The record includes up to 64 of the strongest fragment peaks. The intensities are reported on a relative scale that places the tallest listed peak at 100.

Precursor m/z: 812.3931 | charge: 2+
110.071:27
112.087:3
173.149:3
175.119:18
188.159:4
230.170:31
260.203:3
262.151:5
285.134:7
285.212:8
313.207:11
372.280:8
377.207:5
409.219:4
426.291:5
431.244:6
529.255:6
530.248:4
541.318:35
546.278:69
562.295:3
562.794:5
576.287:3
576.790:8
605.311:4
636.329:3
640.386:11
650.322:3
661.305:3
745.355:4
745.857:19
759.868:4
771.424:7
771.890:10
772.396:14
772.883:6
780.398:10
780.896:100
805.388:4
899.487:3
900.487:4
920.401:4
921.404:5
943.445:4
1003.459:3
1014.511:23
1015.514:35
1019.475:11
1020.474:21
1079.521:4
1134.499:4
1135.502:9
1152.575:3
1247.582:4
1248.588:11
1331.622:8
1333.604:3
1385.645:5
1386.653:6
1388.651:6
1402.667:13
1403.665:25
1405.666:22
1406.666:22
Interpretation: [+229.1629]-M[+15.9949]LDVMQDHFSR, 0.99
Modifications: a TMT 6/10/11-plex tag on the N-terminus and oxidation on M1; Chemical formula: C66[13C]4H111N18[15N]O21S2; Monoisotopic mass: 1622.7748 Da; Mass error: -1.9 ppm; Cleavages seen: 9 of 10; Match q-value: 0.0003; Termini: one end was not made by the enzyme
Peak assignments: y4 at 546.278, b3-CH4SO at 541.318, whole tag at 230.170, Imm-H at 110.071, b7-CH4SO at 1014.511, y1 at 175.119, b4-CH4SO at 640.386, y8 at 1019.475, prec-CH4SO²⁺ at 780.398, b5-CH4SO at 771.424, y4-NH3 at 529.255, b2-CH4SO at 426.291, y2 at 262.151, b1 at 377.207, b3 at 605.311, y7 at 920.401, y9 at 1134.499, y3 at 409.219, y10 at 1247.582, b6-CH4SO at 899.487, y5 at 661.305, Imm-R-NH3 at 112.087

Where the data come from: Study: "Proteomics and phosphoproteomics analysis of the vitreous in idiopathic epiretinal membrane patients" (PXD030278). The analysed material came from Homo sapiens. Recorded for this sample: material: vitreous humor. Digestion was done with trypsin. The mass spectrometer used was Orbitrap Exploris 480, with HCD as the fragmentation method.